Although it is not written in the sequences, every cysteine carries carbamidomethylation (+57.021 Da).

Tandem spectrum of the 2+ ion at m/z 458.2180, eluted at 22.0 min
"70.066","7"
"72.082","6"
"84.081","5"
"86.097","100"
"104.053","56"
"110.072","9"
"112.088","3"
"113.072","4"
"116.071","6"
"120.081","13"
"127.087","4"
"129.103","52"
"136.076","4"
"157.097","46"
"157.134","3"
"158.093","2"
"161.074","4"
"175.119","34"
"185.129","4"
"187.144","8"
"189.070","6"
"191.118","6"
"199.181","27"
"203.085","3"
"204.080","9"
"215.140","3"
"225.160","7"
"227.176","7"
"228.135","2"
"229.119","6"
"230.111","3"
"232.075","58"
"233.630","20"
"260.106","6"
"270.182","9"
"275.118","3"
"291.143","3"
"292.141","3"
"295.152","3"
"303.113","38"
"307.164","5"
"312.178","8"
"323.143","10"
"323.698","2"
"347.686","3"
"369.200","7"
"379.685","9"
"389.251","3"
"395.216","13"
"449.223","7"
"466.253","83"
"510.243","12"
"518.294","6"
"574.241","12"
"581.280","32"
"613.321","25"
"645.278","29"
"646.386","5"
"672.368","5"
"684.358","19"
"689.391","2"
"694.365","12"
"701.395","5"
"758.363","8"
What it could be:
- (+43.01)-GMAFPGHR, probability 90%
Modifications: carbamylation on the N-terminus
Formula: C39H58N14O10S
Calculated mass: 914.4181 Da
Mass error: +3.6 ppm
Bond coverage: 6 of 7
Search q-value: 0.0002
From protein: HD/PDEase domain-containing protein (NITINOP_3143, A0A0S4KUM5)
Organism: Candidatus Nitrospira
Stretches of unproven order: G1-M2
Fragment assignments: 175.119: y1, 312.178: y2, 369.200: y3, 466.253: y4, 233.630: y4 2+, 613.321: y5, 307.164: y5 2+, 684.358: y6, 232.075: b2, 303.113: b3, 158.093: y1-NH3, 295.152: y2-NH3, 449.223: y4-NH3, 204.080: a2, 275.118: a3, 203.085: int MA, 292.141: int PGH, 70.066: P immonium, 104.053: M immonium, 110.072: H immonium, 112.088: R-NH3 immonium, 120.081: F immonium

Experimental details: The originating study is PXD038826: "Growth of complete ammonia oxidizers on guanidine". The sample comes from Candidatus Nitrospira inopinata. Protein digestion was performed with trypsin. Fragment spectra were generated by HCD and measured on Q Exactive HF.